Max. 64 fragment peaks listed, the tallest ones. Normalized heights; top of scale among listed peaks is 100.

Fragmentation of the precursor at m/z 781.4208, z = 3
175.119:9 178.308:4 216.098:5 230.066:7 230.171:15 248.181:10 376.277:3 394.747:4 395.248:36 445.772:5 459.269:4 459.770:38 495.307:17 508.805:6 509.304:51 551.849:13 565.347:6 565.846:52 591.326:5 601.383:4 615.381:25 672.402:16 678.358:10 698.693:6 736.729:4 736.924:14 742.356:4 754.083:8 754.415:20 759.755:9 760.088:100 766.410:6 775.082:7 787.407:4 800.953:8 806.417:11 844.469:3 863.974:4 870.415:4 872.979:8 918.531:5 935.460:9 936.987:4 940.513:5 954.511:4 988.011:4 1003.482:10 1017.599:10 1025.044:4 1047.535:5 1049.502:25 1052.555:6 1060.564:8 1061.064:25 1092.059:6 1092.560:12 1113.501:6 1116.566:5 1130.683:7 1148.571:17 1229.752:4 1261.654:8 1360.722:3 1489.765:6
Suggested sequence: [+229.1629]-SK[+229.1629]DEVIVNEQSGYLM[+15.9949]R [99%]
Mods: a TMT 6/10/11-plex tag on the N-terminus, a TMT 6/10/11-plex tag on K2 and oxidation on M15; Chemical formula: C95[13C]8H170N24[15N]2O33S; Calculated mass: 2341.2353 Da; Bond coverage: 12 of 15; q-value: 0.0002
Interpreted peaks: 175.12 is y1; 216.10 is internal-QS; 230.17 is intact tag; 395.25 is b3++; 459.77 is b4++; 509.30 is b5++; 565.85 is b6++; 591.33 is y5-CH4SO; 615.38 is b7++; 672.40 is b8++; 678.36 is y6-CH4SO; 736.92 is b9++; 742.36 is y6; 760.09 is parent-CH4SO+++; 800.95 is b10++; 806.42 is y7-CH4SO; 844.47 is b11++; 863.97 is b12-H2O++; 870.42 is y7; 872.98 is b12++; 918.53 is b4; 935.46 is y8-CH4SO; 954.51 is b13++; 1017.60 is b5; 1049.50 is y9-CH4SO; 1113.50 is y9; 1130.68 is b6; 1148.57 is y10-CH4SO; 1229.75 is b7; 1261.65 is y11-CH4SO; 1360.72 is y12-CH4SO; 1489.77 is y13-CH4SO

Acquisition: Sample organism: Arabidopsis thaliana. Experimental condition: strain: Col-4; material: seedlings; genotype: wild type; medium: half-strength Murashige and Skoog, 1% sucrose, agar; fraction: 5. Enzymatic digestion was performed using trypsin. Note that the data were acquired on Orbitrap Fusion Lumos with HCD fragmentation.